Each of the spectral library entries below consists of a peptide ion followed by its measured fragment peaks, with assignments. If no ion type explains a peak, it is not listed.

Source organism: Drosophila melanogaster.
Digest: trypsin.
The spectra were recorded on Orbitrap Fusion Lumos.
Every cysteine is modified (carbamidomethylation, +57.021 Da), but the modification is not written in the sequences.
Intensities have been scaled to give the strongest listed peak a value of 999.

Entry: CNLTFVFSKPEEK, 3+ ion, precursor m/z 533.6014
133.042	155 [a1]
147.112	114 [y1]
215.138	156 [internal LT]
258.053	147 [b2-NH3]
275.081	207 [b2]
432.725	222 [y7++]
502.255	342 [y4]
606.312	236 [y10++]
618.272	246 [b5-H2O]
662.868	245 [y11++]
717.371	386 [y6]
718.331	211 [b6-NH3]
864.441	999 [y7]
963.491	252 [y8]
ID confidence: 0.99

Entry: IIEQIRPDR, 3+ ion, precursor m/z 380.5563
175.119	369 [y1]
194.103	173 [y3++]
199.179	55 [a2]
290.144	73 [y2]
370.175	145 [y3-NH3]
387.199	999 [y3]
457.255	43 [y7++]
543.292	261 [y4]
ID confidence: 0.90

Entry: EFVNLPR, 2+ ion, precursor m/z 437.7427
120.080	138 [F immonium]
175.119	97 [y1]
249.123	423 [a2]
255.144	174 [y2-NH3]
272.172	493 [y2]
277.122	88 [b2]
358.178	75 [b3-H2O]
385.254	269 [y3]
482.269	153 [y4-NH3]
499.300	999 [y4]
598.369	980 [y5]
ID confidence: 0.99